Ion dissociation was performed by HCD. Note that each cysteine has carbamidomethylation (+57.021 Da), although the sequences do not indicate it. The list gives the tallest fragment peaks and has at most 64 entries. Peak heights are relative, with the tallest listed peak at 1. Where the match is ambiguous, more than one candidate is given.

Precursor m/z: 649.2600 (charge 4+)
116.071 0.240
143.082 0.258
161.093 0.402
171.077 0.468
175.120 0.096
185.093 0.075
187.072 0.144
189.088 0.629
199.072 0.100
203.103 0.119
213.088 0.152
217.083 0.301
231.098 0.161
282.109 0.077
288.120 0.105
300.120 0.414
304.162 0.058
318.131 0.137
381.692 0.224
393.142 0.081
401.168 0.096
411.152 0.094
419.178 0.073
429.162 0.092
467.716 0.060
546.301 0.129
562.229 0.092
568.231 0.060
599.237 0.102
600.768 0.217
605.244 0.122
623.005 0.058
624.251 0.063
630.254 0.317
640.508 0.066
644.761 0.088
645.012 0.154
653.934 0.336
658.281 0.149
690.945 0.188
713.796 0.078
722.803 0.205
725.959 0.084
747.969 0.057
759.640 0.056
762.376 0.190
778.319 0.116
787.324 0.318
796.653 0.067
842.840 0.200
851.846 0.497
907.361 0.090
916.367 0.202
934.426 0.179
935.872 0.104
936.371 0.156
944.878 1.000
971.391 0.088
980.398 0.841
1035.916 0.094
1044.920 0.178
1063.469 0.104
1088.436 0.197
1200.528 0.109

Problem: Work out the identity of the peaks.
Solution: 944.878 [y16^2], 980.398 [y17^2], 189.088 [b2], 851.846 [y14^2], 171.077 [b2-H2O], 300.120 [b3-H2O], 161.093 [a2], 653.934 [y17^3], 787.324 [y13^2], 630.254 [y16^3], 217.083 [internal-SE], 381.692 [y6^2], 600.768 [y10^2], 722.803 [y12^2], 916.367 [y15^2], 842.840 [y14-H2O^2], 1088.436 [y19^2], 762.376 [y6], 934.426 [y8], 1044.920 [y18^2], 231.098 [internal-TE], 936.371 [y16-NH3^2], 645.012 [parent-NH3^4], 213.088 [internal-TE-H2O], 658.281 [y11^2], 187.072 [internal-GE], 318.131 [b3], 546.301 [y4], 203.103 [internal-TE-CO], 778.319 [y13-H2O^2], 1200.528 [y10], 288.120 [internal-SEA], 935.872 [y16-H2O^2], 1063.469 [y9], 199.072 [internal-SE-H2O], 401.168 [b4-H2O], 175.120 [y1], 1035.916 [y18-H2O^2], 907.361 [y15-H2O^2], 971.391 [y17-H2O^2], 644.761 [parent-H2O^4], 725.959 [y19^3], 713.796 [y12-H2O^2], 419.178 [b4], 568.231 [y14^3], 467.716 [y8^2], 304.162 [y2], 759.640 [y20^3]

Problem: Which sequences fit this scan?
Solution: STETSEAGEEEEDHEGDSENKER 90%